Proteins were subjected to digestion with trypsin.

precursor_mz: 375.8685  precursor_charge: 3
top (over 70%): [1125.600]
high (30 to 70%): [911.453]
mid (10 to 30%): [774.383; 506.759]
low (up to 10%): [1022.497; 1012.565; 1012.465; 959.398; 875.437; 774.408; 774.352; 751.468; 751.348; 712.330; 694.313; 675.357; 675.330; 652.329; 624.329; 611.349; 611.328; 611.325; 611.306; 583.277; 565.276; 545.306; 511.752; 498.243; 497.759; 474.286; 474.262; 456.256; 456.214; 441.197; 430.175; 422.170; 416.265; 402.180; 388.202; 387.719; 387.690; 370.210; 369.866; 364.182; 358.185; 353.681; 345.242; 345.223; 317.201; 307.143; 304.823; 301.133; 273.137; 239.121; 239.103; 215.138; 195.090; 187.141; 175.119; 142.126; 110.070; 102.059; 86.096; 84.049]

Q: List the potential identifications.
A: LTHYHEGLR
Chance of being right: 0.99
Close rivals: nothing close

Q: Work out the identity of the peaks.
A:
y1: 175.119
y3: 345.223
y4: 474.262
y5: 611.325
y6: 774.383
y6(2+): 387.690
y7: 911.453
y7(2+): 456.214
y8: 1012.465
y8(2+): 506.759
b2: 215.138
b5: 652.329
y4-18: 456.256
y8-18(2+): 497.759
y8-17(2+): 498.243
a2: 187.141
a5: 624.329
parent-18(3+): 369.866
int. THY: 402.180
int. YHE: 430.175
immonium L/I: 86.096
immonium H: 110.070

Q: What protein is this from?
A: Procollagen-lysine,2-oxoglutarate 5-dioxygenase 1 (plod1.S, A0A8J1LCE2), residues 766 to 774 (not unique: other genes encoding it, 4).

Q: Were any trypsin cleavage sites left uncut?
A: It has none.